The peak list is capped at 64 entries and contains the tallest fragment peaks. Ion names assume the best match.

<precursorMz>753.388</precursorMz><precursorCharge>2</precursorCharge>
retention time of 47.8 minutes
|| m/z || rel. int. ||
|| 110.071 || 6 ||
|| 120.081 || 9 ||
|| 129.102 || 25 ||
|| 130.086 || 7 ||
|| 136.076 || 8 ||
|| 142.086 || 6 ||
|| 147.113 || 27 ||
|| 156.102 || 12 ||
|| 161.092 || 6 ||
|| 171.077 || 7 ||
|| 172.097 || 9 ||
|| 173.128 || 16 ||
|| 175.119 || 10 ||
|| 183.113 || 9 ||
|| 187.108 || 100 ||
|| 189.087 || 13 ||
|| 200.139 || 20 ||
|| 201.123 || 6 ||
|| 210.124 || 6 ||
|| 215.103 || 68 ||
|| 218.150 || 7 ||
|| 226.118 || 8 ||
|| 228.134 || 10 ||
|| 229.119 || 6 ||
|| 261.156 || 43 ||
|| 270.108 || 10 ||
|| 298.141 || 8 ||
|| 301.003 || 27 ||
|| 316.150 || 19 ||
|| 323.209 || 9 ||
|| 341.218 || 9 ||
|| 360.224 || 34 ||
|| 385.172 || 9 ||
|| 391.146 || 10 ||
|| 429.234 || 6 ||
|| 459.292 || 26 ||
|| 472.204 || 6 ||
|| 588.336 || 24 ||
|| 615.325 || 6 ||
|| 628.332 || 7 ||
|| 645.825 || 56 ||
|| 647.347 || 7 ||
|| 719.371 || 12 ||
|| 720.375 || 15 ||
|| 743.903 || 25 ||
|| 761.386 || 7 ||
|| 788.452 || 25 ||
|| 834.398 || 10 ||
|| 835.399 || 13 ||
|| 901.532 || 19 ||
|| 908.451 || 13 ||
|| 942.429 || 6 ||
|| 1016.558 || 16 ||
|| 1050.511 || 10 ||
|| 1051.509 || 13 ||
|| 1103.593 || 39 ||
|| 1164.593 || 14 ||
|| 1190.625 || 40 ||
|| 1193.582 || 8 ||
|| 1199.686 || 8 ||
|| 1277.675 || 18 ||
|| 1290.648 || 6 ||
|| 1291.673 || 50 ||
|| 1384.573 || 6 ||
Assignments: 129.102 = y(1)-H2O | 130.086 = y(1)-NH3 | 147.113 = y(1) | 161.092 = int TS-CO | 171.077 = int TS-H2O | 173.128 = int VT-CO | 183.113 = int VT-H2O | 187.108 = a(2) | 189.087 = int TS | 201.123 = int VT | 215.103 = b(2) | 229.119 = int DL | 261.156 = y(2) | 298.141 = b(3)-H2O | 316.150 = b(3) | 360.224 = y(3) | 385.172 = b(4)-H2O | 391.146 = int TSSD | 429.234 = int DLK[Lactyl] | 459.292 = y(4) | 472.204 = b(5)-H2O | 588.336 = y(5) | 788.452 = y(6) | 901.532 = y(7) | 1016.558 = y(8) | 1103.593 = y(9) | 1190.625 = y(10) | 1291.673 = y(11)
Top candidate: DVTSSDLK[Lactyl]EVVNK
ID confidence: highly likely
Calculated mass: 1504.7621 Da; Share of listed intensity explained: 61%; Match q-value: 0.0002

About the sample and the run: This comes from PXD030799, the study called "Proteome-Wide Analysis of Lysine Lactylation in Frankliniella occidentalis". Organism(s): Frankliniella sp. BIOUG14947-G11. Sample details: material: whole insect; extract: anti-lactyllysine immunoaffinity enrichment. The protease used was trypsin. Instrument: Q Exactive HF; fragmentation: HCD.